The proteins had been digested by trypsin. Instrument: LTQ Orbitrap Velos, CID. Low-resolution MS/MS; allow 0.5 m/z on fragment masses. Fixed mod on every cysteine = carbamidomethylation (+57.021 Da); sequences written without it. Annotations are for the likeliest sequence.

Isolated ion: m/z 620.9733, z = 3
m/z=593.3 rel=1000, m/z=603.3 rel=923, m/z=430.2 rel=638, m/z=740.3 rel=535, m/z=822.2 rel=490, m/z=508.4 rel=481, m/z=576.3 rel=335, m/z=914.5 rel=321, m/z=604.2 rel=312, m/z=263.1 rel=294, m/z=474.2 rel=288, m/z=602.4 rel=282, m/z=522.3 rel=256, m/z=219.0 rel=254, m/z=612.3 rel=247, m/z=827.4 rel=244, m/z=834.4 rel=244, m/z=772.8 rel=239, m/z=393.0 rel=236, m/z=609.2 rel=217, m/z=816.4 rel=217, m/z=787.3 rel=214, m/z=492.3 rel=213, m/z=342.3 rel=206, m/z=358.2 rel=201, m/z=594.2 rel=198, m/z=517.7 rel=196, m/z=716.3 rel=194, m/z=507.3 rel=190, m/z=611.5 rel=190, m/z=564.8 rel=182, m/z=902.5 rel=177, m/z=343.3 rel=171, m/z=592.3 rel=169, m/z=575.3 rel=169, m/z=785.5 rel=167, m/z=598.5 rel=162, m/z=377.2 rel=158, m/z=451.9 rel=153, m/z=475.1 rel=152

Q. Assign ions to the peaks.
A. 430.2 [y4], 740.3 [y6], 827.4 [y7], 914.5 [y8], 772.8 [y15++], 822.2 [y16++], 219.0 [b2], 492.3 [b5], 834.4 [b9], 517.7 [b11++], 716.3 [b14++], 816.4 [b9-H2O], 377.2 [a4], 474.2 [b10++ or b5-H2O], 575.3 [y5-H2O or b6-H2O], 593.3 [y5 or b6]

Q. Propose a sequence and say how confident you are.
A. SMVSSTVAALSSFYPDAK
Reliability: 99%